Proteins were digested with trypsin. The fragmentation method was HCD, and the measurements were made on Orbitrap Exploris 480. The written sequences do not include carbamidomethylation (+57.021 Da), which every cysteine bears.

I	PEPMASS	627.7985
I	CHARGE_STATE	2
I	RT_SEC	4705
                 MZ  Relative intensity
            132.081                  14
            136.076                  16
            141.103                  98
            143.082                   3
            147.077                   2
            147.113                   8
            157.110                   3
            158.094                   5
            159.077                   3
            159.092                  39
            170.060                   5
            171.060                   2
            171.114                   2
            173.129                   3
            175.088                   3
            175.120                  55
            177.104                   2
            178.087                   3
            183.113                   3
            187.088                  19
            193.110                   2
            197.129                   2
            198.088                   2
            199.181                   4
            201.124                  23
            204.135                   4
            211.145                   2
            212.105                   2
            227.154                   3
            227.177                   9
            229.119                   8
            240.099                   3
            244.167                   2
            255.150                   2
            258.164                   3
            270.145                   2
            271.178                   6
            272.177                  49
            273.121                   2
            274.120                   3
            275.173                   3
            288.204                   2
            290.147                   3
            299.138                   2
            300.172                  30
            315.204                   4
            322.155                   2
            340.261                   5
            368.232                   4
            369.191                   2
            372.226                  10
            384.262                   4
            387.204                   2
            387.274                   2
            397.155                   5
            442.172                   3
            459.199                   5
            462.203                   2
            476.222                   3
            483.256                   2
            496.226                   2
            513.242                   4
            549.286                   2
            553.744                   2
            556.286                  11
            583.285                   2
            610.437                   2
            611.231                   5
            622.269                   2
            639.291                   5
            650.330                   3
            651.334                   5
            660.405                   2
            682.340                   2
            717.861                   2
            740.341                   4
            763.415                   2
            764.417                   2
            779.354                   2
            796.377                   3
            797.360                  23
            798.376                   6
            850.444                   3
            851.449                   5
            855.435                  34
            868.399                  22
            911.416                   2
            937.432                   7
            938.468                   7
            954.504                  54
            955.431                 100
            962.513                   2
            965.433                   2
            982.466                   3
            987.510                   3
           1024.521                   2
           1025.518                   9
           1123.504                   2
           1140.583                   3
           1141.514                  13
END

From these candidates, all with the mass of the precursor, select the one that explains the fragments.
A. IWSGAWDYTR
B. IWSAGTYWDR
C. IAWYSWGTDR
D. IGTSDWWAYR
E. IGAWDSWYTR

Chosen: B (IWSAGTYWDR).

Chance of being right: 99%
Annotation:
955.43: y(8)
175.12: y(1)
272.18: a(2)
159.09: imm. W
300.17: b(2)
797.36: y(6)
868.40: y(7)
136.08: imm. Y
1141.51: y(9)
639.29: y(4)
459.20: y(3)-17
158.09: y(1)-17
740.34: y(5)
476.22: y(3)
157.11: y(1)-18
290.15: y(2)
159.08: internal SA
274.12: internal WS
387.20: b(3)
779.35: y(6)-18
1123.50: y(9)-18
273.12: y(2)-17
622.27: y(4)-17
369.19: b(3)-18
Further peaks fit a co-eluting peptide: DLSSSLTCTLR/2 at m/z 626.81, with b(2) 229.12, y(2) 288.20, y(4) 549.29, y(5) 650.33, y(6) 763.42, y(7) 850.44, b(9) 965.43